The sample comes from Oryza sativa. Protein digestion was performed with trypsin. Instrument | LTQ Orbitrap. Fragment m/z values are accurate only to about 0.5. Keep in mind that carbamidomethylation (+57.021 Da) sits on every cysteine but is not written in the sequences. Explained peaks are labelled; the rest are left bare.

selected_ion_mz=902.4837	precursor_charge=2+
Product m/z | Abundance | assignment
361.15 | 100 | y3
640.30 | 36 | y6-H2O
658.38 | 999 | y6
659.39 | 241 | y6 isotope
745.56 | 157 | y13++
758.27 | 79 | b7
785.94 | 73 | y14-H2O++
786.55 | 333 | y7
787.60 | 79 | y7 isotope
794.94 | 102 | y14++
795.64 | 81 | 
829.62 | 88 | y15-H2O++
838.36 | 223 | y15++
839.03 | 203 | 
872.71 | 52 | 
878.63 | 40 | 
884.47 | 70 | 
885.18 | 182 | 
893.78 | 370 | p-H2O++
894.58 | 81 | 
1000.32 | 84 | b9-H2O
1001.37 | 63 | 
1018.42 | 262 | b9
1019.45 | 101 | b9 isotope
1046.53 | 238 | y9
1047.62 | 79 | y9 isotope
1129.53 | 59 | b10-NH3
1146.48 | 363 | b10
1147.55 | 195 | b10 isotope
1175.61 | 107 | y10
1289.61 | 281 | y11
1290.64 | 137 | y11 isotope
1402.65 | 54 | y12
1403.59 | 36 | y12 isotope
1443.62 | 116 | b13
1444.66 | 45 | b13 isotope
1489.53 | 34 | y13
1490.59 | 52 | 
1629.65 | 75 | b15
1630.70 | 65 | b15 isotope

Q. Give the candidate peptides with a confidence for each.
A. KSVSINEFLKPAEGER, firm

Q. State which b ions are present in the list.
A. b7, b9, b10, b13 and b15.

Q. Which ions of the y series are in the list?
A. y3, y6, y7, y9, y10, y11, y12, y13, y14 and y15.